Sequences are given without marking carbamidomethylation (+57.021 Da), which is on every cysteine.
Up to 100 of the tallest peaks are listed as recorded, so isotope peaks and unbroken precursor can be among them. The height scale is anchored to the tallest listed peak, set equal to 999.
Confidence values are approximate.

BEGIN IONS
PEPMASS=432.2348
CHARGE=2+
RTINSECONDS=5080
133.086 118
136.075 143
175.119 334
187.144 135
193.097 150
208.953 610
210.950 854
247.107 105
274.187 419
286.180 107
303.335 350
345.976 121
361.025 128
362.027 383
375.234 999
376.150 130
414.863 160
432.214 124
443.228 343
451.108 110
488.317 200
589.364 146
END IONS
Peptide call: (-17.03)-QYTLTVR - very high
Modifications: cyclisation to pyroglutamate on the N-terminus
Elemental formula: C39H62N10O12
Precursor error: +0.2 ppm
Matched intensity: 42%
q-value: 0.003
Measured neutral mass: 862.455 Da
Stretches of unproven order: Q1-Y2
Peak identities: 136.075 imm Y | 175.119 y1+ | 247.107 a2+ | 274.187 y2+ | 286.180 y5-H2O++ | 375.234 y3+ | 376.150 b3+ | 488.317 y4+ | 589.364 y5+

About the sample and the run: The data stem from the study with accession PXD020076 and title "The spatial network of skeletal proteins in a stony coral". Species sampled: Stylophora pistillata. Recorded for this sample: material: skeleton (cleaned skeletal powder); treatment: BS3 cross-linking; extract: EDTA-soluble skeletal organic matrix. The enzyme used for digestion was trypsin. Spectra were acquired on Q Exactive HF.